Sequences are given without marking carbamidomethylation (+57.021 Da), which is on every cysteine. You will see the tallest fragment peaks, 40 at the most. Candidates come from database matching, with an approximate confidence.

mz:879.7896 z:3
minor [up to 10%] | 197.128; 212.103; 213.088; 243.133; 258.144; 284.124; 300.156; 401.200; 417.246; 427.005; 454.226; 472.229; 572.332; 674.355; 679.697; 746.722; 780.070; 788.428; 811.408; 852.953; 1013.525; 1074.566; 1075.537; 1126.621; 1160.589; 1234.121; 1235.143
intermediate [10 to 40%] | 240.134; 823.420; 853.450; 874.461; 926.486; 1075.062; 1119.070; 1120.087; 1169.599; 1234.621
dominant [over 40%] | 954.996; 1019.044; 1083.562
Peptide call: GLETAEKGFEEW(+3.99)LLSELQRLER
Confidence: 85%
PTMs: oxidation to kynurenine on W12
Formula: C116H185N31O39
Theoretical neutral mass: 2636.3446 Da
Error: +0.9 ppm
Explained intensity: 74%
Cleavages seen: 11 of 21
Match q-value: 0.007
From protein: F-actin cross-linking protein (DPMN_090261, A0A9D4KXE1)
Residues: 369-390
Neutral mass: 2636.347 Da
Residues the ladder does not order: G1-L2, E11-L13, L14-R19, L20-R22
Fragment assignments: int. EK-H2O at 240.134, int. LE at 243.133, int. EK at 258.144, b3 at 300.156, b4 at 401.200, y3 at 417.246, b5-H2O at 454.226, y9++ at 572.332, y19+++ at 780.070, y12++ at 788.428, y13++ at 852.953, y14++ at 926.486, y15++ at 954.996, y8-NH3 at 1013.525, y16++ at 1019.044, y17-H2O++ at 1074.566, y17-NH3++ at 1075.062, y17++ at 1083.562, y18++ at 1119.070, y9-NH3 at 1126.621, y19-H2O++ at 1160.589, y19++ at 1169.599, y20++ at 1234.121, y20++ isotope at 1234.621

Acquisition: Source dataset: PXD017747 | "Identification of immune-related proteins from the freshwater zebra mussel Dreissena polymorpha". Material from Dreissena polymorpha was analysed. Proteolytic enzyme: trypsin. Instrument = Q Exactive HF.